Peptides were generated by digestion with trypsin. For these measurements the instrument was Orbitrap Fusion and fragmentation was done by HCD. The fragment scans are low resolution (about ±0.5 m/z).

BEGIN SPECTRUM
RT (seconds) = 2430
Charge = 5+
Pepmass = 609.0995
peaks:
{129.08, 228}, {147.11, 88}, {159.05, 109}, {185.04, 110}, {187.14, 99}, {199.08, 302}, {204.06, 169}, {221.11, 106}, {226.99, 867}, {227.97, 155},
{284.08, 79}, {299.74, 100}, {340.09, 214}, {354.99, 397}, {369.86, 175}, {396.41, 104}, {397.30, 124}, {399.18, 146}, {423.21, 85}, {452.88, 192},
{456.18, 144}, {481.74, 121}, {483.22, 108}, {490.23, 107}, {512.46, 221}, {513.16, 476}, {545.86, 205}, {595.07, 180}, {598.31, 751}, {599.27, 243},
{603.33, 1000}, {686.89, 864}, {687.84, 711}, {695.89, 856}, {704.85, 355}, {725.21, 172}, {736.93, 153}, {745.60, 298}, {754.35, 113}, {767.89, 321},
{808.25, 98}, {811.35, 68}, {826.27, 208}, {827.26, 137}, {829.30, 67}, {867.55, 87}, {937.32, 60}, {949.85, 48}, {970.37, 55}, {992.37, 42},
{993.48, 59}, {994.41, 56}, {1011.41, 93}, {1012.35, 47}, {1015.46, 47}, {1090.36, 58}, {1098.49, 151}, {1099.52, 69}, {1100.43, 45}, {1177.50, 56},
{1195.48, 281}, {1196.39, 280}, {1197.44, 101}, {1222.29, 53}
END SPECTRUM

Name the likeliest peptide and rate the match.
QEHQRENGQDVSVPELPSGQTVIGHDGK, 99%

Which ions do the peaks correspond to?
129.08: y1-18, 147.11: y1, 204.06: y2, 340.09: b5^2+, 456.18: y4, 490.23: b8^2+, 512.46: y15^3+, 513.16: y5, 598.31: y12^2+, 704.85: b12^2+, 725.21: y7, 745.60: y22^3+, 754.35: b13^2+, 767.89: y15^2+, 808.25: b6, 826.27: y8, 827.26: y8 M+1, 867.55: b15^2+, 937.32: y9-17, 993.48: y10-18, 1011.41: y10, 1012.35: y10 M+1, 1090.36: b9-17, 1098.49: y11, 1177.50: y12-18, 1195.48: y12, 1222.29: b10

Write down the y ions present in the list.
y1, y2, y4, y5, y7, y8, y10, y11, y12, y15 and y22.